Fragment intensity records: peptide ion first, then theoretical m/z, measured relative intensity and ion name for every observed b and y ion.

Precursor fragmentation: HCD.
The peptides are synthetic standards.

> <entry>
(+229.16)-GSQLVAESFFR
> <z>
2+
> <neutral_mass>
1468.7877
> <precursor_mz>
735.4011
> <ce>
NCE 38
ProductMz int       ion
=============================
175.119   75        y1
287.192   24        b1
322.187   15        y2
374.224   23        b2
469.256   8         y3
502.282   66        b3
556.288   81        y4
615.366   100       b4
685.330   10        y5
714.435   82        b5
756.367   29        y6
785.472   48        b6
855.436   26        y7
914.514   46        b7
968.520   17        y8
1001.547  27        b8
1096.579  10        y9
1148.615  9         b9
1183.611  14        y10
1295.683  17        b10

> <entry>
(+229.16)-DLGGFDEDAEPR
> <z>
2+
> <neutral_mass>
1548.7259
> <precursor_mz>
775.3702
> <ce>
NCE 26
ProductMz int       ion
=============================
175.119   6         y1
272.172   100       y2
345.197   21        b1
401.214   2         y3
458.281   10        b2
472.251   63        y4
515.303   6         b3
572.324   4         b4
587.278   8         y5
716.321   27        y6
719.393   7         b5
831.348   3         y7
834.419   36        b6
963.462   9         b7
978.416   2         y8
1035.438  4         y9
1078.489  62        b8
1092.459  14        y10
1149.526  10        b9
1205.543  15        y11
1278.569  67        b10
1375.621  2         b11

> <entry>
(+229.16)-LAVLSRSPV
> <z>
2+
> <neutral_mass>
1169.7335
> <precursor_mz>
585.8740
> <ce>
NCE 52
ProductMz int       ion
=============================
118.086   1         y1
215.139   91        y2
302.171   9         y3
343.254   60        b1
414.291   100       b2
435.292   3         b6²⁺
458.272   3         y4
513.360   62        b3
527.335   4         b8²⁺
545.304   3         y5
626.444   14        b4
658.388   2         y6
713.476   5         b5
757.457   2         y7
828.494   3         y8

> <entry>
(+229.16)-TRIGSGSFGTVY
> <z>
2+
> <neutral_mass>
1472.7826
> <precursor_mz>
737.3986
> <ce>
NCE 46
ProductMz int       ion
=============================
182.081   100       y1
281.150   22        y2
331.218   56        b1
401.243   26        b6²⁺
444.759   64        b7²⁺
487.319   70        b2
518.293   48        b8²⁺
546.804   66        b9²⁺
597.327   12        b10²⁺
657.424   12        b4
801.478   40        b6
888.510   62        b7
1035.578  34        b8
1092.600  42        b9

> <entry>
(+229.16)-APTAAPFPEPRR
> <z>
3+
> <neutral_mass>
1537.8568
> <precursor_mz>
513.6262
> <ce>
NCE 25
ProductMz int       ion
=============================
175.119   62        y1
214.640   61        y3²⁺
301.207   16        b1
327.688   49        y5²⁺
401.222   1         y6²⁺
428.273   14        y3
449.748   57        y7²⁺
485.267   8         y8²⁺
499.308   6         b3
520.785   2         y9²⁺
557.315   5         y4
570.345   37        b4
619.836   26        y11²⁺
641.382   100       b5
654.368   56        y5
801.437   8         y6
885.503   20        b7
898.489   14        y7
1111.599  18        b9

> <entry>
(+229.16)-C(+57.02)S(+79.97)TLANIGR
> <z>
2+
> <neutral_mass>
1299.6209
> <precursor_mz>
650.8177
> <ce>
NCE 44
ProductMz int       ion
=============================
175.119   100       y1
232.140   26        y2
345.224   13        y3
390.201   43        b1
530.305   21        y5
643.389   18        y6
744.436   23        y7
771.331   6         b4
842.368   5         b5

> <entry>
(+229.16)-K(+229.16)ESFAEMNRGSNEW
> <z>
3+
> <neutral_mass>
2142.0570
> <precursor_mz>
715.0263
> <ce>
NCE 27
ProductMz int       ion
=============================
205.097   43        y1
294.218   23        b1²⁺
334.140   6         y2
358.739   97        b2²⁺
402.255   57        b3²⁺
475.789   74        b4²⁺
511.308   57        b5²⁺
575.829   100       b6²⁺
641.349   49        b7²⁺
698.371   31        b8²⁺
748.337   6         y6
776.421   9         b9²⁺
848.448   9         b11²⁺
862.380   11        y7
905.470   20        b12²⁺
969.991   49        b13²⁺
1122.463  17        y9
1193.500  20        y10
1340.569  9         y11
1427.601  9         y12

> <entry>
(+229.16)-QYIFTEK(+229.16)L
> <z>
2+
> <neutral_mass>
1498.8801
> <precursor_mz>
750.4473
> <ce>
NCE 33
ProductMz int       ion
=============================
358.229   100       b1
489.360   43        y2
521.292   80        b2
618.402   24        y3
634.376   77        b3
684.900   67        b7²⁺
719.450   44        y4
781.445   36        b4
866.518   88        y5
882.492   17        b5
979.603   43        y6
1011.535  33        b6
1142.666  65        y7

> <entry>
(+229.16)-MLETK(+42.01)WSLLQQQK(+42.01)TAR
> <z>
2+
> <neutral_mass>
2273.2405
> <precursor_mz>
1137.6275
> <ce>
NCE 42
ProductMz int       ion
=============================
175.119   33        y1
246.156   10        y2
347.204   8         y3
361.211   100       b1
474.295   39        b2
517.309   9         y4
603.337   47        b3
645.368   5         y5
687.389   5         b9²⁺
704.385   18        b4
773.426   6         y6
874.491   18        b5
901.485   6         y7
1014.569  4         y8
1060.570  4         b6
1127.653  3         y9
1147.602  5         b7
1214.685  7         y10
1400.765  2         y11

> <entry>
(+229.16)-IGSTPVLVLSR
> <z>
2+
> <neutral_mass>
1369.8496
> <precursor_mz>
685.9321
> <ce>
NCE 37
ProductMz int       ion
=============================
175.119   67        y1
262.151   12        y2
343.254   61        b1
375.235   14        y3
400.276   17        b2
474.303   10        y4
487.308   29        b3
587.388   8         y5
588.355   53        b4
783.509   49        y7
784.477   98        b6
884.556   13        y8
897.561   73        b7
971.588   16        y9
996.629   34        b8
1028.610  100       y10
1109.713  10        b9